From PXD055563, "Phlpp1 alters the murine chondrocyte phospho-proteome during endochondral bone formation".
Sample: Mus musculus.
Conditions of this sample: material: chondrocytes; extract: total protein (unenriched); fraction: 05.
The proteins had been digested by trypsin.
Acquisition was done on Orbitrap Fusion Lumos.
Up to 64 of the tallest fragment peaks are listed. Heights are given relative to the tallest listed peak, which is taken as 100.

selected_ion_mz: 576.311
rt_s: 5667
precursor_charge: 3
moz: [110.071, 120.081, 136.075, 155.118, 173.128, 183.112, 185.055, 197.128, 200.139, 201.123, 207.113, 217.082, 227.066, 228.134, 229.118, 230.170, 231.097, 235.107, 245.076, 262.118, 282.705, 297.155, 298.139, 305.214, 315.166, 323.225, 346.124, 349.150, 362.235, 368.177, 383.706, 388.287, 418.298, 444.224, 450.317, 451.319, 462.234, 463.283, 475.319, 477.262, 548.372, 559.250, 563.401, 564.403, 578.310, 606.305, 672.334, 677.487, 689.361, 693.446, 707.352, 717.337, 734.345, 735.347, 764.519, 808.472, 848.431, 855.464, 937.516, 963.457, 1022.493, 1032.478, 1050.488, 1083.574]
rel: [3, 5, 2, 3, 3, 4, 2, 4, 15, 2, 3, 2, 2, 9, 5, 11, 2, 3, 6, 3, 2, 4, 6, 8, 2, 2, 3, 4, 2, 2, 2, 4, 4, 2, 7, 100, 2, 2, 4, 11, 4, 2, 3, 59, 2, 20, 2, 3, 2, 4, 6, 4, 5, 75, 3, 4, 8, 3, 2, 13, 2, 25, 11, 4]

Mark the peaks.
120.081 [immonium F], 173.128 [int. LS-CO], 183.112 [int. LS-H2O], 200.139 [a(2)], 201.123 [int. LS], 207.113 [int. SF-CO], 217.082 [int. ED-CO], 227.066 [int. ED-H2O], 228.134 [b(2)], 231.097 [int. TE], 235.107 [int. SF], 245.076 [int. ED], 262.118 [int. FN], 282.705 [y(2)^2+], 297.155 [b(3)-H2O], 298.139 [b(3)-NH3], 305.214 [intact tag], 315.166 [b(3)], 346.124 [int. TED], 349.150 [int. SFN], 444.224 [b(4)-H2O], 451.319 [y(1)], 462.234 [b(4)], 559.250 [b(5)-NH3], 564.403 [y(2)], 672.334 [b(6)-NH3], 689.361 [b(6)], 693.446 [y(3)], 808.472 [y(4)], 937.516 [y(5)]

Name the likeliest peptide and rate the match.
1. NLSFNITEDELK(tmtpro) (0.99)

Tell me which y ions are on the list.
y1, y2, y3, y4 and y5.